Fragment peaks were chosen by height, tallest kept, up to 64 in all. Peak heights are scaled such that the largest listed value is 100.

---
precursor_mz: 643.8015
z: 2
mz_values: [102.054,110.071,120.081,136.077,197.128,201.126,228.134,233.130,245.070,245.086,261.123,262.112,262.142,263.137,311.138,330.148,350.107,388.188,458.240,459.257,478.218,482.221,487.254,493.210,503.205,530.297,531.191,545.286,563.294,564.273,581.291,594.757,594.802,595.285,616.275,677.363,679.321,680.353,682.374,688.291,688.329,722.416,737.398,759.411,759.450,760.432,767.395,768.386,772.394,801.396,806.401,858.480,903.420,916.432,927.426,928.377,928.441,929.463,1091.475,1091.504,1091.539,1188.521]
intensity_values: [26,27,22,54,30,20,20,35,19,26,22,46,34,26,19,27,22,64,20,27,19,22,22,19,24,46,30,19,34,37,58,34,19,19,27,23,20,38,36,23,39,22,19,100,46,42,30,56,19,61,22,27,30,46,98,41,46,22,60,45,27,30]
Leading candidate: VPYC[Carbamidomethyl]SVVC[Carbamidomethyl]FR, 99%
PTMs: carbamidomethylation on C4 and carbamidomethylation on C8; Molecular formula: C57H87N15O15S2; Precursor mass error: -4.9 ppm; Explained intensity: 21%; Backbone bonds with an ion: 6 of 9; Species: Homo sapiens; Precursor neutral mass: 1285.588 Da; Order taken from the database: V1-P2, C8-R10
Peak labels:
ion	m/z
immonium F	120.081
immonium Y	136.077
b2	197.128
y3	482.221
y4-NH3	564.273
y4	581.291
y5	680.353
b6-H2O	688.329
y6	767.395
y7	927.426

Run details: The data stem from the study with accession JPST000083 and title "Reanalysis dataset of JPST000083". Organism of origin: Homo sapiens. Protein cleavage by trypsin. Data were collected on TripleTOF 5600.